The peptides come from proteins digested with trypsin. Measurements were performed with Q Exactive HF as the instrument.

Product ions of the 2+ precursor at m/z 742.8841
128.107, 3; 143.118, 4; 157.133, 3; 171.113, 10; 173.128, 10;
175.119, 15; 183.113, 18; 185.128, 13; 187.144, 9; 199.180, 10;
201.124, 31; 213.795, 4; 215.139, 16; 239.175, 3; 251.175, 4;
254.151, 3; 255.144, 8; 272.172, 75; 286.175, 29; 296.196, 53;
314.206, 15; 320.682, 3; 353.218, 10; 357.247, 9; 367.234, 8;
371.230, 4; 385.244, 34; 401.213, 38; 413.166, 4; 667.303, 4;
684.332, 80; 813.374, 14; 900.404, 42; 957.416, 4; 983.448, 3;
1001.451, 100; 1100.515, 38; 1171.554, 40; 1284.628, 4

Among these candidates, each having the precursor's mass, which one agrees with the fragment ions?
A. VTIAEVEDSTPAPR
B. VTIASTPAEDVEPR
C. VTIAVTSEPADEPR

VTIAVTSEPADEPR, candidate C.

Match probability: 0.99
Identified fragments: {"143.118": "internal AV-CO", "157.133": "internal IA-CO", "171.113": "internal AV", "173.128": "a2", "175.119": "y1", "183.113": "b2-H2O", "185.128": "internal IA", "187.144": "internal TI-CO", "201.124": "b2", "215.139": "internal TI", "255.144": "y2-NH3", "272.172": "y2", "286.175": "internal TIA", "296.196": "b3-H2O", "314.206": "b3", "357.247": "a4", "367.234": "b4-H2O", "385.244": "b4", "401.213": "y3", "413.166": "internal EPAD", "667.303": "y6-NH3", "684.332": "y6", "813.374": "y7", "900.404": "y8", "983.448": "y9-H2O", "1001.451": "y9", "1100.515": "y10", "1171.554": "y11", "1284.628": "y12"}